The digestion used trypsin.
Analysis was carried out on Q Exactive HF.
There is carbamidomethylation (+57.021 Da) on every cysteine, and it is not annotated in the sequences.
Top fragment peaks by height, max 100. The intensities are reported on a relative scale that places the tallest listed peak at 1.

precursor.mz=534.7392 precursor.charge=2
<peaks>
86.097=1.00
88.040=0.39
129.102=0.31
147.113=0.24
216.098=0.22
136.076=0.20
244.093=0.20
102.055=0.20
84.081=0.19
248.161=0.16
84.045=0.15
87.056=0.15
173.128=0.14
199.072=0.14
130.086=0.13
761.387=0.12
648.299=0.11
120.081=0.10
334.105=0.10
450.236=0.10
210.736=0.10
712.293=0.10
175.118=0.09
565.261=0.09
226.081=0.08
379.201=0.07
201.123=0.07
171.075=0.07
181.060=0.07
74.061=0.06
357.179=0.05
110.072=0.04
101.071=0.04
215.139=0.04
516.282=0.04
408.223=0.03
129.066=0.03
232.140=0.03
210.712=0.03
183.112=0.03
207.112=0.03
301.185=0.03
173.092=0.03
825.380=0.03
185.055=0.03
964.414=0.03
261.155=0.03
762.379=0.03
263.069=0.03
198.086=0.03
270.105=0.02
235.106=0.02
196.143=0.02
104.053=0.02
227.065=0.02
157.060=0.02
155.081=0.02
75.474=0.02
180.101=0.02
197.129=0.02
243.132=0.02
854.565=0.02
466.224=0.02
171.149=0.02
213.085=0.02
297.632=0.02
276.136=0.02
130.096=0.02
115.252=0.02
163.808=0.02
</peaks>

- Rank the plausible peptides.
  NEIM(ox)DAMTK
Est. probability: 99%

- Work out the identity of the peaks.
  74.06 → T immonium
84.05 → E-H2O immonium
84.08 → K-NH3 immonium
86.10 → L/I immonium
87.06 → a1+
88.04 → D immonium
102.06 → E immonium
104.05 → M immonium
129.10 → y1-H2O+
130.09 → y1-NH3+
147.11 → y1+
215.14 → int EI-CO
216.10 → a2+
226.08 → b2-H2O+
227.07 → b2-NH3+
243.13 → int EI
244.09 → b2+
248.16 → y2+
263.07 → int M(ox)D
334.11 → int M(ox)DA
357.18 → b3+
379.20 → y3+
450.24 → y4+
565.26 → y5+
648.30 → y6-CH4SO+
712.29 → y6+
761.39 → y7-CH4SO+
825.38 → y7+

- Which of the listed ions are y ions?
  y1, y2, y3, y4, y5, y6 and y7.

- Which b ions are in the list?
  b2 and b3.